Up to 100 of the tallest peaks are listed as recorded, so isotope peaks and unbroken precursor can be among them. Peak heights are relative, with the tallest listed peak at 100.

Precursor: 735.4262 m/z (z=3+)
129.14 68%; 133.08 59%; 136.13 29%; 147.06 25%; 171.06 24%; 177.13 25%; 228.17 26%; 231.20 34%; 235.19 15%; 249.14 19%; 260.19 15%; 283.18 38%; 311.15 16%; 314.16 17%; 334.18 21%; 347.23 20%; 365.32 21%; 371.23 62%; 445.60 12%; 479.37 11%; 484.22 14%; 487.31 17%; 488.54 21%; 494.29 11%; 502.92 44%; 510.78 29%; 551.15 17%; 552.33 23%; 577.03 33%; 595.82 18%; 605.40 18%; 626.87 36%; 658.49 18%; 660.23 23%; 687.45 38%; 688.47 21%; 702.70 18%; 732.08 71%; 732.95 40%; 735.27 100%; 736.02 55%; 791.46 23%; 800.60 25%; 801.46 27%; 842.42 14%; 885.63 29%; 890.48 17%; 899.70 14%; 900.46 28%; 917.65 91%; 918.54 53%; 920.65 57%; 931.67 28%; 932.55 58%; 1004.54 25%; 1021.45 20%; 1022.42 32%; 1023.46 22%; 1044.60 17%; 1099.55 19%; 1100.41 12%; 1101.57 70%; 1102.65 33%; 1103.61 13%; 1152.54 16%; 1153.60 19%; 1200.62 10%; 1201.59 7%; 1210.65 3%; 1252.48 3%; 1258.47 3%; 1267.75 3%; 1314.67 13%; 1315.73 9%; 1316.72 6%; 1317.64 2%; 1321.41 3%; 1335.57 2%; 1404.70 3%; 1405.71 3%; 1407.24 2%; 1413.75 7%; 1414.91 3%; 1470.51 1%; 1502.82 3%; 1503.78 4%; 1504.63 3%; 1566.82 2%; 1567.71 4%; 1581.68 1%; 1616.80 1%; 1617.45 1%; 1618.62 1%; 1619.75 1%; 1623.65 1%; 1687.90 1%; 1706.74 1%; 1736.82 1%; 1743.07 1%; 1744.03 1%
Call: VKHPSEIVNVGDEITVKVLK
Match probability: 99%
Modified residues: none
Chemical formula: C99H170N26O30
Calculated mass: 2203.2576 Da
Intensity explained: 32%
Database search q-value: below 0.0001
Observed mass: 2203.257 Da
Residues the ladder does not order: V1-K2, S5-I7, D12-E13, T15-V16, K17-V18
Matched peaks:
129.14,y1-H2O
147.06,y1
228.17,b2
260.19,y2
347.23,b3-H2O
365.32,b3
487.31,y4
502.92,b9 2+
551.15,y10 2+
552.33,b10 2+
687.45,y6
688.47,y6 iso1
702.70,y19 3+ or b13 2+
791.46,b7
800.60,y7
890.48,b8
920.65,y17 2+
1004.54,b9
1044.60,y9
1101.57,y10
1102.65,y10 iso1
1200.62,y11
1201.59,y11 iso1
1314.67,y12
1315.73,y12 iso1
1404.70,b13
1413.75,y13
1414.91,y13 iso1
1743.07,y16
1744.03,y16 iso1

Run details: The proteins underwent trypsin digestion. Instrument = Orbitrap Fusion; fragmentation = HCD. Fragments were measured at unit resolution, so match them within 0.5 m/z.